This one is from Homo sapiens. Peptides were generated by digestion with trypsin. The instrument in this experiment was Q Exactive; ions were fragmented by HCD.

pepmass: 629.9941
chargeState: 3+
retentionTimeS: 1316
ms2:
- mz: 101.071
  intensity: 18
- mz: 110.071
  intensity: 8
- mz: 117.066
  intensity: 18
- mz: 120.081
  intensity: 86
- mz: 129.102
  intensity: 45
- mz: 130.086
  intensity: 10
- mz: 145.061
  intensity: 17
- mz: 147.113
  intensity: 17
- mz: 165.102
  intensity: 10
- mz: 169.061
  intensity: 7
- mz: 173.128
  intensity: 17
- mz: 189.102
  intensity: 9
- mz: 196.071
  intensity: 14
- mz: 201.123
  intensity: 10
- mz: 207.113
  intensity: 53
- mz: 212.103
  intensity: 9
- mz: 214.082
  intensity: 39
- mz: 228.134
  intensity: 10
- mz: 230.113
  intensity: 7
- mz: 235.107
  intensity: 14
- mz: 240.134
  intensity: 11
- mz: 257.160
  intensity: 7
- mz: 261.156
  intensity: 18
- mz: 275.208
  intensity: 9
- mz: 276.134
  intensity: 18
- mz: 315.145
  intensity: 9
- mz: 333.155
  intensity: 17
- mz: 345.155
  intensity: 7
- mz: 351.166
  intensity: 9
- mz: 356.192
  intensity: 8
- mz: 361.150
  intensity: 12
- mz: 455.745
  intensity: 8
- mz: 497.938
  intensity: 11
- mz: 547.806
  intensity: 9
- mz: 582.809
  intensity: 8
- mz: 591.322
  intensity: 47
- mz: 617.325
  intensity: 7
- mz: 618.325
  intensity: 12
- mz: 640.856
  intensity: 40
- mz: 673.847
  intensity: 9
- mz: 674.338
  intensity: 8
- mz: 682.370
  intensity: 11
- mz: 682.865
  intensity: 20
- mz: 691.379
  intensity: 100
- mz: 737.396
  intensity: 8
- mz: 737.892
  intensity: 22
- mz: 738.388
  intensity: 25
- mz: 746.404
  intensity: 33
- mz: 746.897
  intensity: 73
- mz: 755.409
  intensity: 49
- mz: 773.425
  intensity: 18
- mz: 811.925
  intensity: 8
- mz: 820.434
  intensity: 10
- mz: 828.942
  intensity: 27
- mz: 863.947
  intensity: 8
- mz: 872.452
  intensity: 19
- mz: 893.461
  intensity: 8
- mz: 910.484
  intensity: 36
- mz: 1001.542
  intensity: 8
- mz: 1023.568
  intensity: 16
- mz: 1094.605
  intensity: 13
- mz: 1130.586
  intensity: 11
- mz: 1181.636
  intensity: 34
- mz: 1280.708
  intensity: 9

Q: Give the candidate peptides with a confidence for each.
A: GSSFQTVSALHRENLNK, almost certain

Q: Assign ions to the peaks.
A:
- immonium Q, 101.071
- immonium H, 110.071
- a2, 117.066
- immonium F, 120.081
- y1-H2O, 129.102
- y1-NH3, 130.086
- b2, 145.061
- y1, 147.113
- int TV-CO, 173.128
- int TV, 201.123
- int SF-CO, 207.113
- int QT-H2O, 212.103
- b3-H2O, 214.082
- int NL, 228.134
- int QT, 230.113
- int SF, 235.107
- y2, 261.156
- int FQ, 276.134
- b4-H2O, 361.150
- y7++, 455.745
- y9++, 547.806
- y10-NH3++, 582.809
- y10++, 591.322
- y5, 617.325
- y11++, 640.856
- y12-H2O++, 682.370
- y12-NH3++, 682.865
- y12++, 691.379
- y13-H2O++, 746.404
- y13-NH3++, 746.897
- y13++, 755.409
- y6, 773.425
- y14-NH3++, 820.434
- y14++, 828.942
- y15-NH3++, 863.947
- y15++, 872.452
- y7-NH3, 893.461
- y7, 910.484
- y8, 1023.568
- y9, 1094.605
- y10, 1181.636
- y11, 1280.708